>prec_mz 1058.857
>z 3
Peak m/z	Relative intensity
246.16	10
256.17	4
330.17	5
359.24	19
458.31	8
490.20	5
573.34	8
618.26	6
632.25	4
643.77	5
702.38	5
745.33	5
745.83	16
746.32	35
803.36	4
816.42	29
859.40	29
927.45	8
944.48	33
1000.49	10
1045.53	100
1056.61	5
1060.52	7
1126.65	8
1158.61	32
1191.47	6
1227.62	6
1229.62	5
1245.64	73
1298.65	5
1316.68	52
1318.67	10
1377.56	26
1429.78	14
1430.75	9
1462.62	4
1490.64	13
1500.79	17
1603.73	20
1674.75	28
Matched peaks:
y2	246.16
int LAA	256.17
b3	330.17
y3	359.24
y4	458.31
b4	490.20
y5	573.34
b5	618.26
y6	702.38
b7	746.32
y7	816.42
b8	859.40
y8-NH3	927.45
y8	944.48
y9	1045.53
y10	1158.61
b11	1191.47
y11-H2O	1227.62
y11	1245.64
y12-H2O	1298.65
y12	1316.68
b12	1377.56
y13	1429.78
b13	1490.64
y14	1500.79
b14	1603.73
b15	1674.75
What it could be:
  TDIC[+57.0215]QGALGDC[+57.0215]WLLAAIASLTQNEDVLAR (99%)
PTMs: carbamidomethylation on C4 and carbamidomethylation on C11; Chemical formula: C135H220N38O46S2; Theoretical neutral mass: 3173.5485 Da; Matched intensity: 87%; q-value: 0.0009; Source protein: calpain-2 (capn2b, Q504F5); Position in protein: 95-123; Observed mass: 3173.549 Da

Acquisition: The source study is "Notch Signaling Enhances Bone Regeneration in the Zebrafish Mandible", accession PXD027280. Sample: Danio rerio. Conditions of this sample: material: regenerating mandible tissue. Digest: trypsin. The measurements were made on Q Exactive HF. The software merged each recognised isotope cluster into one peak at charge 1.